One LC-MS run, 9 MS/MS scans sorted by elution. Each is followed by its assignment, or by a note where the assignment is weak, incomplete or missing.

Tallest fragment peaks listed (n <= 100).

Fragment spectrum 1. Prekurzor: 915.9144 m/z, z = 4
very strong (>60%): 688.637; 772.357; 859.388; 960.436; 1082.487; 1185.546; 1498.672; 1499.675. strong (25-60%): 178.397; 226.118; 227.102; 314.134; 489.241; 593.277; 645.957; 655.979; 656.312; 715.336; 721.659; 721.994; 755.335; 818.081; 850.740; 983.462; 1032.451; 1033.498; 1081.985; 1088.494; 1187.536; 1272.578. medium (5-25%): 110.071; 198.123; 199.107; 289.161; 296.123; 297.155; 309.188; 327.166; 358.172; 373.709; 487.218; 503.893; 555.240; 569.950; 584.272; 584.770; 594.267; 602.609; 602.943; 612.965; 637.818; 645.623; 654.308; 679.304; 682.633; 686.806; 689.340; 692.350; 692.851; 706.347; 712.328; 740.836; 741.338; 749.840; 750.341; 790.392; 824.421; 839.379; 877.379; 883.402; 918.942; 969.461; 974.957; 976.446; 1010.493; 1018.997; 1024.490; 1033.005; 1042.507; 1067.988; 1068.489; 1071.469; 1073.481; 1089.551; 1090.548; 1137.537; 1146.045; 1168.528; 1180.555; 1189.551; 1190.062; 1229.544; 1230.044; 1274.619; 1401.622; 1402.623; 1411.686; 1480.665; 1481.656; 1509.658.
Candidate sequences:
#1 (+304.21)-RSS(+79.97)EEVDGQHPAQEEVPESPQTSGPEAENR | 0.55
#2 (+304.21)-RS(+79.97)SEEVDGQHPAQEEVPESPQTSGPEAENR | 0.40
What each peak is (first sequence):
110.07,imm(H)
198.12,int PQ-CO
199.11,int PE-CO
226.12,int PQ
227.10,int PE
289.16,y2
296.12,int PES-H2O
297.16,int PAQ
309.19,b3-H3PO4^2+
314.13,int PES
327.17,int PQT
358.17,b3^2+
373.71,b4-H3PO4^2+
487.22,b5^2+
489.24,y4
503.89,b10^3+
555.24,int PAQEE
584.27,y11-H2O^2+
584.77,y11-NH3^2+
593.28,y11^2+
594.27,b7^2+
602.61,b13^3+
602.94,b13^3+ isotope
637.82,b9-H3PO4^2+
645.62,b14^3+
645.96,b14^3+ isotope
654.31,int PAQEEV
686.81,b9^2+
688.64,b15^3+
706.35,b10-H3PO4^2+
721.66,b16^3+
721.99,b16^3+ isotope
740.84,y14-H2O^2+
749.84,y14^2+
750.34,y14^2+ isotope
755.34,b10^2+
772.36,y7
790.39,b12-H3PO4^2+
839.38,b12^2+
859.39,y8
918.94,b14-H3PO4^2+
960.44,y9
983.46,b15-H3PO4^2+
1032.45,b15^2+
1033.01,b16-H3PO4^2+
1033.50,b16-H3PO4^2+ isotope
1071.47,y10-NH3
1073.48,b16-NH3^2+
1081.99,b16^2+
1082.49,b16^2+ isotope
1088.49,y10
1089.55,b7-H3PO4
1090.55,b7-H3PO4 isotope
1146.05,b18-H3PO4^2+
1168.53,y11-NH3
1185.55,y11
1189.55,b19-H3PO4^2+
1190.06,b19-H3PO4^2+ isotope
1229.54,b19-H2O^2+
1230.04,b19-NH3^2+
1272.58,y12
1274.62,b9-H3PO4
1401.62,y13
1402.62,y13 isotope
1411.69,b10-H3PO4
1480.67,y14-H2O
1481.66,y14-NH3
1498.67,y14
1499.68,y14 isotope
1509.66,b10

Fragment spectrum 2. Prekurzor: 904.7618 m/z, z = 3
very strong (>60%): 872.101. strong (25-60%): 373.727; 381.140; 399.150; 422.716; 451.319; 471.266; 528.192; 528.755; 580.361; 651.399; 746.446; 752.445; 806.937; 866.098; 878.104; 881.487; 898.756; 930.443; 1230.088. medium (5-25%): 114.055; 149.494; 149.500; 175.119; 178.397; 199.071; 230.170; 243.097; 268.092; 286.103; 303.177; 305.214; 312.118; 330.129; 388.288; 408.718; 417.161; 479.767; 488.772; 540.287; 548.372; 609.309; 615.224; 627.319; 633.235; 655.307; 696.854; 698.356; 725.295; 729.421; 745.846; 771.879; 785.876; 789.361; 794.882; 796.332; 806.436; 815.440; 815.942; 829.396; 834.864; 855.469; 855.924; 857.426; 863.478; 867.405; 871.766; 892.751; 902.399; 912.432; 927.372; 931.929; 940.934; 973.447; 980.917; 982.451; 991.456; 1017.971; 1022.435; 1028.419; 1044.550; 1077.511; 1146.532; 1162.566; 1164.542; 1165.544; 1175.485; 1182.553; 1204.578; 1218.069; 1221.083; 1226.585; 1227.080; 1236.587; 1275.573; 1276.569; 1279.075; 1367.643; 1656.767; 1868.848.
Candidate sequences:
#1 (+304.21)-TTRT(+79.97)PDTSTYC(+57.02)YETAEK(+304.21) | 0.90
#2 (+304.21)-T(+79.97)TRTPDTSTYC(+57.02)YETAEK(+304.21) | 0.05
What each peak is (first sequence):
305.21,whole tag
373.73,b4-H3PO4^2+
422.72,b4^2+
451.32,y1
479.77,b6-H3PO4^2+
528.76,b6^2+
580.36,y2
651.40,y3
745.85,b10-H2O^2+
746.45,b4-H3PO4
752.45,y4
785.88,b11-H3PO4^2+
834.86,b11^2+
863.48,y5-H2O
867.41,b12-H3PO4^2+
872.10,precursor-H3PO4^3+
881.49,y5
898.76,precursor-H2O^3+
931.93,b13-H3PO4^2+
980.92,b13^2+
982.45,b14-H3PO4^2+
1017.97,b15-H3PO4^2+
1022.44,b14-H2O^2+
1044.55,y6
1204.58,y7
1367.64,y8
1656.77,y11
1868.85,y13

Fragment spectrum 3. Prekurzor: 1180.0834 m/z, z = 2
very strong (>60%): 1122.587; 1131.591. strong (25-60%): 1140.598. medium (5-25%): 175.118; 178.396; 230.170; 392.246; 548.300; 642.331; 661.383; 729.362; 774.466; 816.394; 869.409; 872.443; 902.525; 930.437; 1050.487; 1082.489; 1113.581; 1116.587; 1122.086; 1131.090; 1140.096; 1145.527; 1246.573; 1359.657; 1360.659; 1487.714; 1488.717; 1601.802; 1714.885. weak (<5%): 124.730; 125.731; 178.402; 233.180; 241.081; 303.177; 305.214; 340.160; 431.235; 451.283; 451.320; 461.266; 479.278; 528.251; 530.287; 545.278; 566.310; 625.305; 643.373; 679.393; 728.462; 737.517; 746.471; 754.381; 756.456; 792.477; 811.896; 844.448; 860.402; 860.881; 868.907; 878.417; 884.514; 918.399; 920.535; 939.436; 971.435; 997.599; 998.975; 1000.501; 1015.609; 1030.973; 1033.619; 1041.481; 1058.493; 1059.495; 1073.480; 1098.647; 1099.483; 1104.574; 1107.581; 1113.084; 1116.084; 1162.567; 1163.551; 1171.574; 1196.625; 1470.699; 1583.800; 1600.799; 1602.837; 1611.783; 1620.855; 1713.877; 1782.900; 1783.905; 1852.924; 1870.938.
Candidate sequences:
#1 (+304.21)-SSS(+79.97)LIQLTSQNSSPNQQR | 0.98
What each peak is:
175.12,y1
303.18,y2
305.21,whole tag
340.16,int PNQ
392.25,b1
431.24,y3
451.28,a2
461.27,b2-H2O
479.28,b2
528.25,y4-NH3
545.28,y4
548.30,b3-H3PO4
625.31,y5-NH3
642.33,y5
661.38,b4-H3PO4
729.36,y6
774.47,b5-H3PO4
816.39,y7
844.45,a5
872.44,b5
902.53,b6-H3PO4
930.44,y8
1000.50,b6
1015.61,b7-H3PO4
1058.49,y9
1059.50,y9 isotope
1113.58,b7
1131.09,precursor-H3PO4^2+
1145.53,y10
1171.57,precursor-NH3^2+
1196.63,b8-H2O
1246.57,y11
1359.66,y12
1360.66,y12 isotope
1470.70,y13-NH3
1487.71,y13
1488.72,y13 isotope
1600.80,y14
1713.88,y15
1782.90,y16-H3PO4

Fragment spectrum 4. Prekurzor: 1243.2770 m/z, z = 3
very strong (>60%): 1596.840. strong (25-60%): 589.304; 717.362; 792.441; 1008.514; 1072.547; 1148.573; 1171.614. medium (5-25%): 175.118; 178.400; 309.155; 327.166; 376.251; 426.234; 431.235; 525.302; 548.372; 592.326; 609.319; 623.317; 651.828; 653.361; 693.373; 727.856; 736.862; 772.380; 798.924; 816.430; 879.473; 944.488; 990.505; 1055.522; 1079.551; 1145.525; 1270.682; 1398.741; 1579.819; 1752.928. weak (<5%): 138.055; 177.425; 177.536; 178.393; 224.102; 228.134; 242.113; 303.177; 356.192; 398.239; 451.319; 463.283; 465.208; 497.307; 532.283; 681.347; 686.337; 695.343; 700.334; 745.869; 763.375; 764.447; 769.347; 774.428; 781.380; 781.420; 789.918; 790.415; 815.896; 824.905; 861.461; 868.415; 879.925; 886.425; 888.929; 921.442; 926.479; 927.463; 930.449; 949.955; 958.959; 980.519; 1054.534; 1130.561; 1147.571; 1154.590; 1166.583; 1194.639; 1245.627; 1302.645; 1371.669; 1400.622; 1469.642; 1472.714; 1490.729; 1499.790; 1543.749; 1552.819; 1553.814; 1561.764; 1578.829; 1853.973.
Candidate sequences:
#1 (+304.21)-ASETVSEAS(+79.97)PGSTASQTGVPTQVVQQVQGTQQR | 0.99
What each peak is:
175.12,y1
224.10,int PGS-H2O
228.13,int QV
242.11,int PGS
303.18,y2
309.16,int PTQ-H2O
327.17,int PTQ
356.19,int VQQ
376.25,b1
426.23,int VPTQ
431.24,y3
463.28,b2
525.30,int PTQVV
532.28,y4
589.30,y5
592.33,b3
653.36,int PTQVVQ
693.37,b4
700.33,y6-NH3
717.36,y6
764.45,a5
774.43,b5-H2O
789.92,y14-H2O^2+
790.42,y14-NH3^2+
792.44,b5
798.92,y14^2+
816.43,y7
861.46,b6-H2O
879.47,b6
926.48,y8-H2O
927.46,y8-NH3
944.49,y8
980.52,a7
990.51,b7-H2O
1008.51,b7
1054.53,y9-H2O
1055.52,y9-NH3
1072.55,y9
1079.55,b8
1148.57,b9-H3PO4
1154.59,y10-NH3
1171.61,y10
1245.63,b10-H3PO4
1270.68,y11
1302.65,b11-H3PO4
1398.74,y12
1400.62,b11
1469.64,b12-H2O
1490.73,b13-H3PO4
1499.79,y13
1561.76,b14-H3PO4
1578.83,y14-H2O
1579.82,y14-NH3
1596.84,y14
1752.93,y16
1853.97,y17

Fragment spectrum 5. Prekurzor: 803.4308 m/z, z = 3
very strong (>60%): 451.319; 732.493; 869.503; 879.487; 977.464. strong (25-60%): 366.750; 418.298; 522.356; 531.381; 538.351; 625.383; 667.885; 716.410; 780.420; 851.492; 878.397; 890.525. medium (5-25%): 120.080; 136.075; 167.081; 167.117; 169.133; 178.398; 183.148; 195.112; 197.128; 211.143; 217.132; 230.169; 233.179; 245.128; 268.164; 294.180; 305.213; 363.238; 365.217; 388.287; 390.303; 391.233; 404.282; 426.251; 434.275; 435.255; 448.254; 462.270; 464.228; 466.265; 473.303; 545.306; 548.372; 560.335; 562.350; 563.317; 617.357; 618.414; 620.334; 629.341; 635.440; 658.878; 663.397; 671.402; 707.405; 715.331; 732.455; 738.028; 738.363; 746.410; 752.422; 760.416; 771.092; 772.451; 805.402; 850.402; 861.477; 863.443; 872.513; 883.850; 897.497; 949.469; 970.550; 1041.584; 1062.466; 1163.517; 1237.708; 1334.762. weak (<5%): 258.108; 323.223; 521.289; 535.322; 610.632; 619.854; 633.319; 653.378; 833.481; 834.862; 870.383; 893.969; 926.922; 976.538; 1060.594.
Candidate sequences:
#1 (+304.21)-VS(+79.97)SGYVPPPVATPFSSK(+304.21) | 0.65
#2 (+304.21)-VSS(+79.97)GYVPPPVATPFSSK(+304.21) | 0.35
What each peak is (first sequence):
120.08,imm(F)
136.08,imm(Y)
167.12,int PP-CO
169.13,int VP-CO
195.11,int PP
197.13,int VP
217.13,int PF-CO
245.13,int PF
268.16,int PVA
294.18,int VPP
305.21,whole tag
365.22,int PPVA
391.23,int VPPP
404.28,b1
426.25,y5-H2O^2+
435.26,y5^2+
451.32,y1
462.27,int PPPVA
466.27,int PPVAT
473.30,b2-H3PO4
538.35,y2
560.34,b3-H3PO4
563.32,int PPPVAT
617.36,b4-H3PO4
625.38,y3
658.88,y10-H2O^2+
667.89,y10^2+
707.41,y11-H2O^2+
715.33,b4
716.41,y11^2+
772.45,y4
780.42,b5-H3PO4
850.40,a5
851.49,y5-H2O
869.50,y5
878.40,b5
879.49,b6-H3PO4
949.47,a6
970.55,y6
976.54,b7-H3PO4
977.46,b6
1041.58,y7
1237.71,y9
1334.76,y10

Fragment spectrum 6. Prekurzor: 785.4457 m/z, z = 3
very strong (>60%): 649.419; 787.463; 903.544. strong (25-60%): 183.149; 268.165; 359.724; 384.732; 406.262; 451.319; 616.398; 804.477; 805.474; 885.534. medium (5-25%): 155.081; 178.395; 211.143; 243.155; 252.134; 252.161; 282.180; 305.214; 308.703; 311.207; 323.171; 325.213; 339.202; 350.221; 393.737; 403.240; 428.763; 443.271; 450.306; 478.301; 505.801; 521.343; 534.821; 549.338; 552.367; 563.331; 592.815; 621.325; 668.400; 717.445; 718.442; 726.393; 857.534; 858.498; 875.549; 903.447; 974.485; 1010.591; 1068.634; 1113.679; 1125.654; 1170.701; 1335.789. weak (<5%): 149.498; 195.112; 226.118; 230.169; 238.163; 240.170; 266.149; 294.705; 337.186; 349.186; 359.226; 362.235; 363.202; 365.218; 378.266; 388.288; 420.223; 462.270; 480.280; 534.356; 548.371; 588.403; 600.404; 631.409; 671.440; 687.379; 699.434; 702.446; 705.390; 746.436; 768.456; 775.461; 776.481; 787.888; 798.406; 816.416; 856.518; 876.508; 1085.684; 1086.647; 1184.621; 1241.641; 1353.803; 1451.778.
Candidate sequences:
#1 (+304.21)-TPITSVPLGPLASS(+79.97)PTK(+304.21) | 0.99
What each peak is:
155.08,int GP
183.15,int PI-CO
211.14,int PI
268.17,int PLG
282.18,int PLA
305.21,whole tag
325.21,y3^2+
339.20,int GPLA
359.72,y4-H3PO4^2+
365.22,int PLGP
378.27,a1
403.24,y5-H3PO4^2+
406.26,b1
451.32,y1
478.30,int PLGPL
534.36,y2-H2O
549.34,int PLGPLA
552.37,y2
588.40,a3
592.82,y8^2+
616.40,b3
621.33,y9^2+
631.41,y3-H2O
649.42,y3
699.43,b4-H2O
717.45,b4
718.44,y4-H3PO4
726.39,y11^2+
776.48,a5
798.41,y4-H2O
804.48,b5
805.47,y5-H3PO4
816.42,y4
875.55,a6
876.51,y6-H3PO4
885.53,b6-H2O
903.45,y5
903.54,b6
974.49,y6
1085.68,a8
1086.65,y8-H3PO4
1113.68,b8
1170.70,b9
1184.62,y8
1241.64,y9
1353.80,y11-H3PO4
1451.78,y11

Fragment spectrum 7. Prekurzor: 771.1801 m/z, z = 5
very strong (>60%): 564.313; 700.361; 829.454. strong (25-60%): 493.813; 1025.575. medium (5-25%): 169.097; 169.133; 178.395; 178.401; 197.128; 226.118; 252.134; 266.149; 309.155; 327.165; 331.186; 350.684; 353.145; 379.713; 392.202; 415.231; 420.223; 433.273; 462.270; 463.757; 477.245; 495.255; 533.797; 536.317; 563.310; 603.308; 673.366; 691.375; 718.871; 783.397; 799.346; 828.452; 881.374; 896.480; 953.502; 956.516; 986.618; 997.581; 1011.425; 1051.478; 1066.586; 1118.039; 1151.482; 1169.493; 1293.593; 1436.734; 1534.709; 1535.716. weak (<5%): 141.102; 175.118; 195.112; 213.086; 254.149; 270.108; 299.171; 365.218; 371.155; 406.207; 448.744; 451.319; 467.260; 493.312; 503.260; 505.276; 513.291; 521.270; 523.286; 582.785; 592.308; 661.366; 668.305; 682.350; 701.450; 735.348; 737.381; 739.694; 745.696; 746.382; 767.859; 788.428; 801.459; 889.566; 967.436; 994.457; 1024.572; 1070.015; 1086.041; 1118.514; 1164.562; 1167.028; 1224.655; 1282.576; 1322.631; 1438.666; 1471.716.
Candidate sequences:
#1 (+304.21)-GAMPPAPVPAGTPAPPGPATMM(+15.99)PDGTLGLT(+79.97)PPTTER | 0.55
#2 (+304.21)-GAMPPAPVPAGTPAPPGPATM(+15.99)MPDGTLGLT(+79.97)PPTTER | 0.35
What each peak is (first sequence):
141.10,int PA-CO
169.10,int PA
169.13,int PV-CO
175.12,y1
195.11,int PP
197.13,int PV
213.09,int PD
226.12,int PAG
252.13,int PPG
266.15,int PPA
270.11,int PDG
327.17,int PAGT
350.68,y6^2+
365.22,int PAPV
371.16,int PDGT
392.20,y7-H3PO4^2+
420.22,int PAPPG
433.27,b2
448.74,y8-H3PO4^2+
462.27,int PPAPV
495.26,int PAGTPA
521.27,int PPGPAT
523.29,int PVPAGT
533.80,y10-H3PO4^2+
536.32,a3
564.31,b3
582.79,y10^2+
603.31,y5
661.37,b4
682.35,y6-H2O
700.36,y6
718.87,y14-H3PO4^2+
767.86,y14^2+
783.40,y7-H3PO4
801.46,a6
829.45,b6
881.37,y7
896.48,y8-H3PO4
953.50,y9-H3PO4
994.46,y8
997.58,a8
1025.58,b8
1051.48,y9
1066.59,y10-H3PO4
1118.04,y22-H3PO4^2+
1164.56,y10
1167.03,y22^2+
1224.66,y12-H3PO4
1322.63,y12
1436.73,y14-H3PO4
1534.71,y14
1535.72,y14 isotope

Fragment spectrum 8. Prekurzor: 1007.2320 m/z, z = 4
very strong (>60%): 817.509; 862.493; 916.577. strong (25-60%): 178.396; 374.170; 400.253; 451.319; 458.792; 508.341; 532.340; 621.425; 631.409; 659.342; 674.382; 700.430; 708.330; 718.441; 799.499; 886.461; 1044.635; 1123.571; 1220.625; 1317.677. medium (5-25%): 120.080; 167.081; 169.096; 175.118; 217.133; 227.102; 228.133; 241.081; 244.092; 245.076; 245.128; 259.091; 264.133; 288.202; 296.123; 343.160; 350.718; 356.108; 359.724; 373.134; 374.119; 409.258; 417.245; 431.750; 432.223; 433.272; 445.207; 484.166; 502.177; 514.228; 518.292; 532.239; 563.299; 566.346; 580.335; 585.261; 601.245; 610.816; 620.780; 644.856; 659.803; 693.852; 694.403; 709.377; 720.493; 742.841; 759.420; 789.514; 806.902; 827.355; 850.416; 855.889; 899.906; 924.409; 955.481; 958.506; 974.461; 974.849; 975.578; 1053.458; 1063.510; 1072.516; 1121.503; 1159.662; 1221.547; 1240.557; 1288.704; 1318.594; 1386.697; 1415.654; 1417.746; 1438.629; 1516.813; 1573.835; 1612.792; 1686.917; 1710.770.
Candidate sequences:
#1 (+304.21)-QVVSVVQDEEVGLPFEASPES(+79.97)PPPAS(+79.97)PDGVTEIR | 0.99
What each peak is:
120.08,imm(F)
169.10,int PA
175.12,y1
217.13,int PF-CO
227.10,int PE
228.13,int VQ
241.08,int EE-H2O
244.09,int QD
245.08,int DE
245.13,int PF
259.09,int EE
288.20,y2
343.16,int VQD
356.11,int DEE-H2O
373.13,int QDE
374.12,int DEE
374.17,int PFE
417.25,y3
433.27,b1
445.21,int PFEA
502.18,int QDEE
518.29,y4
532.24,int PFEAS
532.34,b2
610.82,y12-H3PO4^2+
631.41,b3
659.34,y13-H3PO4^2+
659.80,y12^2+
674.38,y6
700.43,b4-H2O
708.33,y13^2+
718.44,b4
742.84,y14-H3PO4^2+
789.51,a5
799.50,b5-H2O
817.51,b5
855.89,y16-H3PO4^2+
886.46,y8
916.58,b6
955.48,y9-H3PO4
1044.64,b7
1053.46,y9
1121.50,y21-H3PO4^2+
1123.57,y11-H3PO4
1159.66,b8
1220.63,y12-H3PO4
1221.55,y11
1288.70,b9
1317.68,y13-H3PO4
1318.59,y12
1415.65,y13
1417.75,b10
1516.81,b11
1573.84,b12
1686.92,b13
1710.77,y16-H3PO4

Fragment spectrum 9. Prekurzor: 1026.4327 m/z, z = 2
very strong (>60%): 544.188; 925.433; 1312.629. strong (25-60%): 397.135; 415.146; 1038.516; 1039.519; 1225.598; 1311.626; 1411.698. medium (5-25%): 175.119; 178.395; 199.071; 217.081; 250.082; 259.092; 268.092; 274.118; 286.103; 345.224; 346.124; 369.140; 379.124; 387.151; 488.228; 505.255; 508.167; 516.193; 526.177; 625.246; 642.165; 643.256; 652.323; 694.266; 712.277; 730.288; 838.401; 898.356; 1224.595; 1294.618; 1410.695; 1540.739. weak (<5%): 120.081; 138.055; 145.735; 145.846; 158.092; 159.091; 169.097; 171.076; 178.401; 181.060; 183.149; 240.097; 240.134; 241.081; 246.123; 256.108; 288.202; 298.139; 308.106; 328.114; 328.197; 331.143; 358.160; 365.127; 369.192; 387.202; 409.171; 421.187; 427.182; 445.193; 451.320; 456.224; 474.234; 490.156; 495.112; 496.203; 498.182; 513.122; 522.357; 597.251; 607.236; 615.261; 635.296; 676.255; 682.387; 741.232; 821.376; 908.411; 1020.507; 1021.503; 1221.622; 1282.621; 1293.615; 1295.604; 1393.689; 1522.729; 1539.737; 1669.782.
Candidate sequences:
#1 (+42.01)-SSS(+79.97)EEVSWISWFC(+57.02)GLR | 0.70
#2 (+42.01)-SS(+79.97)SEEVSWISWFC(+57.02)GLR | 0.15
#3 (+42.01)-S(+79.97)SSEEVSWISWFC(+57.02)GLR | 0.10
What each peak is (first sequence):
120.08,imm(F)
158.09,y1-NH3
159.09,imm(W)
175.12,y1
199.07,b2-H2O
217.08,b2
241.08,int EE-H2O
246.12,int SW-CO
256.11,int SW-H2O
259.09,int EE
274.12,int SW
286.10,b3-H3PO4
288.20,y2
308.11,int FC(+57.02)
328.20,y3-NH3
331.14,int C(+57.02)GL
345.22,y3
358.16,int EEV
365.13,int FC(+57.02)G
369.19,int SWI-H2O
387.20,int SWI
415.15,b4-H3PO4
421.19,int SWF
445.19,int EEVS
474.23,int SWIS
488.23,y4-NH3
495.11,b4-H2O
505.26,y4
513.12,b4
544.19,b5-H3PO4
635.30,y5-NH3
642.17,b5
643.26,b6-H3PO4
652.32,y5
730.29,b7-H3PO4
741.23,b6
821.38,y6-NH3
838.40,y6
908.41,y7-NH3
925.43,y7
1020.51,y8-H2O
1021.50,y8-H2O isotope
1038.52,y8
1039.52,y8 isotope
1224.60,y9
1293.62,y10-H2O
1311.63,y10
1410.70,y11
1539.74,y12

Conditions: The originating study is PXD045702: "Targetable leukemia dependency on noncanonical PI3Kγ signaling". The sample was prepared from Homo sapiens. The sample: extract: phosphopeptide enrichment (Fe-NTA). Protease for the digest: trypsin. Fragmentation by HCD; spectra measured on Orbitrap Fusion Lumos.